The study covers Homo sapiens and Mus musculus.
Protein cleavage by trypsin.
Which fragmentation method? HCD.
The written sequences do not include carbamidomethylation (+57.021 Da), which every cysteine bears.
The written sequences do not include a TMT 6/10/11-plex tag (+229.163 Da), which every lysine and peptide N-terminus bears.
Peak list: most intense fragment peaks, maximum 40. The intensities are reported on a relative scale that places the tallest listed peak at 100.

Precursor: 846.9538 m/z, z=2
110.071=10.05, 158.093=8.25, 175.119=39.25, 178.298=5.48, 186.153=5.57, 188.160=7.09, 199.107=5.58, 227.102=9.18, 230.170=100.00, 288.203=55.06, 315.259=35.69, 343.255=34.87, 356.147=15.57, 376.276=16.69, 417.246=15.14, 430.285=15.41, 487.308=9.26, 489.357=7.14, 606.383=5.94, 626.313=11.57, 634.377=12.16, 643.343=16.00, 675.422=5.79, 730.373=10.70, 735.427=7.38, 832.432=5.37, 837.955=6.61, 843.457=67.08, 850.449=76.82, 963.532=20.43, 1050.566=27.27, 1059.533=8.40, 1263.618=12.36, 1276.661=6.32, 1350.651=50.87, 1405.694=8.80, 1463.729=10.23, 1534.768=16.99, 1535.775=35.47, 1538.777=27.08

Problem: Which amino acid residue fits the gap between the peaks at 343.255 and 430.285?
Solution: The gap amounts to 87.030; the matching residue is serine (S) at residue mass 87.032.

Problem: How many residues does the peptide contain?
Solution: 13 residues.

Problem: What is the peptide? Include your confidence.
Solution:
1. ISGFTDISPEELR (near certain, 99%)

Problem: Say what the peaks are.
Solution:
158.093 y1-NH3
175.119 y1
199.107 int(PE-CO)
227.102 int(PE)
230.170 intact tag
288.203 y2
315.259 a1
343.255 b1
356.147 int(PEE)
417.246 y3
430.285 b2
487.308 b3
606.383 a4
626.313 y5-NH3
634.377 b4
643.343 y5
730.373 y6
735.427 b5
832.432 b6-H2O
837.955 precursor-H2O^2
843.457 y7
850.449 b6
963.532 b7
1050.566 b8
1059.533 y9
1263.618 y11
1276.661 b10
1350.651 y12
1405.694 b11

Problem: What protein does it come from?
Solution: Nucleoporin NUP42 (NUP42, O15504, Homo sapiens), residues 147 to 159; the same sequence is also encoded elsewhere (other genes: 1).